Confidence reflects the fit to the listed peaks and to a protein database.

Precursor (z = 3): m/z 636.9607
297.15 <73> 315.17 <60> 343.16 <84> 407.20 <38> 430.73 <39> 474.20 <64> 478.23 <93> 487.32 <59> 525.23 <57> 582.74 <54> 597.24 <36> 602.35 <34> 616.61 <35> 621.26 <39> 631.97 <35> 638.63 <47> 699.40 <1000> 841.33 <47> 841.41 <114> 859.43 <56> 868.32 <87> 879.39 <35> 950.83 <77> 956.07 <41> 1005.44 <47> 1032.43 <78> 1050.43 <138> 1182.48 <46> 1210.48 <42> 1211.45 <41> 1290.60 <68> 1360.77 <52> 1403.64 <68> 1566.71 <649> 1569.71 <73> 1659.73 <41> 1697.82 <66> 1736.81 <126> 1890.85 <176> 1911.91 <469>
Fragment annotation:
487.32,y5+
602.35,y6+
699.40,y7+
859.43,y8+
1403.64,y13+
1566.71,y14+
1736.81,y16+
343.16,b4+
621.26,b6+
1050.43,b10+
1210.48,b11+
841.41,y8-H2O+
1032.43,b10-H2O+
315.17,a4+
407.20,int YDK
Sequence: GDGIYDKDDAC(cam)PDVAGLK
ID confidence: fairly high
Bonds covered: 8 of 17; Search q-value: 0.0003; Observed mass: 1907.860 Da; Cleavage: one end was not made by the enzyme

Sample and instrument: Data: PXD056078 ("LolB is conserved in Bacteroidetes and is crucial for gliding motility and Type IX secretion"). Sample origin: Flavobacterium johnsoniae. Proteins were digested with trypsin. The spectra were recorded on timsTOF Pro.